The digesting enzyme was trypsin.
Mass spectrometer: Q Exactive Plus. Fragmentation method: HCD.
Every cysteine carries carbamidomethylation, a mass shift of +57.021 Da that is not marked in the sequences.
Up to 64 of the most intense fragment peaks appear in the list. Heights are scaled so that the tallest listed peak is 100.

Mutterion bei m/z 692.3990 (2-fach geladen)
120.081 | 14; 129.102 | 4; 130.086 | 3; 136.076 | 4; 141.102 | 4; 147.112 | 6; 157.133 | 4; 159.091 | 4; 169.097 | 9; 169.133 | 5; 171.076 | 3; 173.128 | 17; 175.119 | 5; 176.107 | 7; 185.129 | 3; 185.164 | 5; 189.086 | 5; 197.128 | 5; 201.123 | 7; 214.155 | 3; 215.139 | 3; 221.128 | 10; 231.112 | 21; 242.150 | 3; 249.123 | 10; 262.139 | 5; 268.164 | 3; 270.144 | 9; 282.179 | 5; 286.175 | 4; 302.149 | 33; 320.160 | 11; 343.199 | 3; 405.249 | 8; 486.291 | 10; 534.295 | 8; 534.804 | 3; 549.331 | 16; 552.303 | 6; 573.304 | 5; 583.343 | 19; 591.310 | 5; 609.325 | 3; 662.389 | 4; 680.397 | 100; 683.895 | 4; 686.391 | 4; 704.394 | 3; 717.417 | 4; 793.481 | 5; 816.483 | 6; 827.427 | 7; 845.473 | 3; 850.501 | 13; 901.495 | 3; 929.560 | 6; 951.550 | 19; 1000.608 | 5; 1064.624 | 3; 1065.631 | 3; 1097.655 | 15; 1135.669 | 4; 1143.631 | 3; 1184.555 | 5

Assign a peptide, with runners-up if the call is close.
- FTALTGLPPPLEK, probability 99%

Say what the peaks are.
ion	m/z
y1	147.11
y4	486.29
y5	583.34
y6	680.40
y7	793.48
y8	850.50
y9	951.55
y10	1064.62
y11	1135.67
b2	249.12
b3	320.16
b5	534.30
b6	591.31
b7	704.39
y1-H2O	129.10
y1-NH3	130.09
y6-H2O	662.39
b2-H2O	231.11
b3-H2O	302.15
b6-H2O	573.30
b7-H2O	686.39
a2	221.13
internal AL-CO	157.13
internal AL	185.13
internal LT-H2O	197.13
internal LT	215.14
internal GLP	268.16
internal TAL	286.18
internal ALTG	343.20
internal LPPP	405.25
F immonium	120.08
y10 isotope	1065.63

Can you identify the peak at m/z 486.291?
It is y4 at m/z 486.291: the last 4 residues (PLEK), charge 1+.

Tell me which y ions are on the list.
y1, y4, y5, y6, y7, y8, y9, y10 and y11.

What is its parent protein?
Amine oxidase domain-containing protein (Mp_1g14760, A0AAF6AQ84), residues 242 to 254; number of other genes with the same peptide: 1.

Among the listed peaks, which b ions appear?
b2, b3, b5, b6 and b7.